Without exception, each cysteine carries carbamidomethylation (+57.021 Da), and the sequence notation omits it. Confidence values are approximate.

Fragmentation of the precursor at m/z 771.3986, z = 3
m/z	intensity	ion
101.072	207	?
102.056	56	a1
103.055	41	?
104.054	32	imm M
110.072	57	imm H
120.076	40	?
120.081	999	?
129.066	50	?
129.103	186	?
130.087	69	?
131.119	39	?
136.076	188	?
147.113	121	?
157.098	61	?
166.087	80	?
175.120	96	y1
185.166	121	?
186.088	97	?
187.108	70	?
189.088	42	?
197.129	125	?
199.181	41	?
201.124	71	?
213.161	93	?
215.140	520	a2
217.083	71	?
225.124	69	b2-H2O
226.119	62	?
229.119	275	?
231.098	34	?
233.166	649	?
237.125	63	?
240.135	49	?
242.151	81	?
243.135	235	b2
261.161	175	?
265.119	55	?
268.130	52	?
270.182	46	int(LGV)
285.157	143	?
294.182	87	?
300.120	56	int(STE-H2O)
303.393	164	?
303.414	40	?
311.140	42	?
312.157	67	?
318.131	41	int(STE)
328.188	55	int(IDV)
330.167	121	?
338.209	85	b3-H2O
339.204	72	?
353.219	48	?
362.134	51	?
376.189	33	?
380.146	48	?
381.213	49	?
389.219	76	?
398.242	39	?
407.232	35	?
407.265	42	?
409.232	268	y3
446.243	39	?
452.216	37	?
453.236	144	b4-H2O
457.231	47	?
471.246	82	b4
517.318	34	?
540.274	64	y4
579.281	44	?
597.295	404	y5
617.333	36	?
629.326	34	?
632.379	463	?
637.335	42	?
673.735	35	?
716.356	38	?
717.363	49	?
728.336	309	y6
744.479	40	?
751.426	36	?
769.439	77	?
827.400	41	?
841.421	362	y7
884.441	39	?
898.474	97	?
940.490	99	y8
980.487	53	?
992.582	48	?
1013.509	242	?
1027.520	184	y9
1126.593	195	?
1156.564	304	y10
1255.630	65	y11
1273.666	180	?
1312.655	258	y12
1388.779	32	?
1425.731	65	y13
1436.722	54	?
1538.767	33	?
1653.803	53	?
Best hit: EIIDVSTELGVESVIMGMPHR - 99%
PTMs: none
Matched intensity: 34%
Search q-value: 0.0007
From protein: 2-oxoglutarate dehydrogenase, mitochondrial (Ogdh1, A8JNU6)
Taxon: Drosophila melanogaster
Order taken from the database: E1-I2, I3-D4, V5-E8, P19-H20

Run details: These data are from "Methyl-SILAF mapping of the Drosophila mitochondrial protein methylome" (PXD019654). The sample material stems from Drosophila melanogaster. Protease used: trypsin. Ion dissociation was performed by HCD.